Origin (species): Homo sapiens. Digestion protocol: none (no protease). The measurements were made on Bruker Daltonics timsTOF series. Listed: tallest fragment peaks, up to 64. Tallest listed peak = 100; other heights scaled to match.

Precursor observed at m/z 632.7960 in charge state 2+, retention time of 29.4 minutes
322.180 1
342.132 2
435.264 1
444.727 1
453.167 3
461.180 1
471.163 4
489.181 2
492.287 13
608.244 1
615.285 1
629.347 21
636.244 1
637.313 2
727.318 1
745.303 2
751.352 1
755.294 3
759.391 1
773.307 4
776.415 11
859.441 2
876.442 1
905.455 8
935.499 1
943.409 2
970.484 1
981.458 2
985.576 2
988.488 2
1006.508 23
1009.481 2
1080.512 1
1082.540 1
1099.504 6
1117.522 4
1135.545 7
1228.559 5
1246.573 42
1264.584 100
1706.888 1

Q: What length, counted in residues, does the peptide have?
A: Its length is 10 residues.

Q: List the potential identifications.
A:
- EETEFHGLRF (0.99)

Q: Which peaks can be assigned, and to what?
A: prec+ (1264.58); y8+ (1006.51); y5+ (629.35); y4+ (492.29); y6+ (776.42); y7+ (905.46); y9+ (1135.55); b9+ (1099.50); b6+ (773.31); y9-H2O+ (1117.52); b4-H2O+ (471.16); b6-H2O+ (755.29); a6+ (745.30); b4+ (489.18); b3-H2O+ (342.13); b8+ (943.41); y8-H2O+ (988.49); b5+ (636.24); y6-NH3+ (759.39); a4+ (461.18); y7-NH3++ (444.73); y3+ (435.26); y2+ (322.18); a5+ (608.24)

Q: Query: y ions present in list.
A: y2, y3, y4, y5, y6, y7, y8 and y9.

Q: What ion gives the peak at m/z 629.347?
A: The ion at m/z 629.347 is y5+, corresponding to the last 5 residues (HGLRF), charge 1+.